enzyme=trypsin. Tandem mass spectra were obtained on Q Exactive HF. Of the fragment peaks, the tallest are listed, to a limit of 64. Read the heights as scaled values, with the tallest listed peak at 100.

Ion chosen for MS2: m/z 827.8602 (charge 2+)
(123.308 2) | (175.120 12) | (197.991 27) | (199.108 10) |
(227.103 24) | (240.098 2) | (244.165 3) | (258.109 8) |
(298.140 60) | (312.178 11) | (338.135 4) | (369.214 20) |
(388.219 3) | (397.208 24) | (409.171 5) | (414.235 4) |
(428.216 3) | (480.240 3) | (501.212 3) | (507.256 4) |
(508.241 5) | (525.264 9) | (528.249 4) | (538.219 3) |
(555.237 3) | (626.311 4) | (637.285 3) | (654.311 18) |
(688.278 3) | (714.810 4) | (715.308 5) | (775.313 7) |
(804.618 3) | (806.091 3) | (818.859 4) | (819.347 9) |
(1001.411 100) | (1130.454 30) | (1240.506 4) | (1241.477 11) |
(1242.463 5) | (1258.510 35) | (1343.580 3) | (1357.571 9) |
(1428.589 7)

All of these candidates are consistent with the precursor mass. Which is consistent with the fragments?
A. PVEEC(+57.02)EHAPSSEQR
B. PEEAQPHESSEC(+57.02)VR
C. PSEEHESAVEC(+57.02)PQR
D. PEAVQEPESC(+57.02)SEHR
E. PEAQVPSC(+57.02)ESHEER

PEAVQEPESC(+57.02)SEHR (D).

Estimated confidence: very strong
Fragment ions:
  175.120 y1
  199.108 a2
  227.103 b2
  240.098 int(QE-H2O)
  258.109 int(QE)
  298.140 b3
  312.178 y2
  369.214 a4
  397.208 b4
  428.216 int(EAVQ)
  501.212 y8++
  507.256 b5-H2O
  508.241 b5-NH3
  525.264 b5
  528.249 y4
  626.311 a6
  637.285 b6-NH3
  654.311 b6
  688.278 y5
  714.810 y12++
  715.308 y12++ iso1
  775.313 y6
  818.859 p-H2O++
  819.347 p-NH3++
  1001.411 y8
  1130.454 y9
  1240.506 y10-H2O
  1241.477 y10-NH3
  1258.510 y10
  1357.571 y11